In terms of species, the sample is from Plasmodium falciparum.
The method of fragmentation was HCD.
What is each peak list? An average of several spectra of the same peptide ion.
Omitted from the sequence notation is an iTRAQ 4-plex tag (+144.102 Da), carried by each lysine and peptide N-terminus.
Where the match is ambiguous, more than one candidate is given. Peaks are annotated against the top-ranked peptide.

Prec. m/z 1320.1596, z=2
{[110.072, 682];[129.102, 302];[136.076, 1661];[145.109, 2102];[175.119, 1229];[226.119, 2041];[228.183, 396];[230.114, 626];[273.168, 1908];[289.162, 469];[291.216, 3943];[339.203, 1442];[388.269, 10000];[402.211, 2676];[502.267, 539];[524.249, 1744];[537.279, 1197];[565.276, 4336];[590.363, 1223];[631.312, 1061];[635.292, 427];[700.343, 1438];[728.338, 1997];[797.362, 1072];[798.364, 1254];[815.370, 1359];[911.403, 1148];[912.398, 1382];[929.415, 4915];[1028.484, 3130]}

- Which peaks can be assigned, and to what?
  * 291.216 = y1 +K
* 388.269 = y2 +P
* 590.363 = y4 +TT
* 273.168 = b1 +Q
* 402.211 = b2 +E
* 565.276 = b3 +Y
* 728.338 = b4 +Y
* 815.370 = b5 +S
* 929.415 = b6 +N
* 1028.484 = b7 +V
* 797.362 = b5-H2O
* 911.403 = b6-H2O
* 537.279 = a3
* 700.343 = a4
* 226.119 = internal PQ
* 339.203 = internal PQI
* 502.267 = internal PQIY
* 631.312 = internal PQIYE
* 136.076 = imm Y
* 145.109 = tag ion

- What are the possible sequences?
  QEYYSNVPQIYEIYDTTPK (prob. 99%)

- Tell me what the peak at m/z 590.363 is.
  The ion y4 accounts for m/z 590.363: the last 4 residues (TTPK), charge 1+.

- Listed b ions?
  b1, b2, b3, b4, b5, b6 and b7.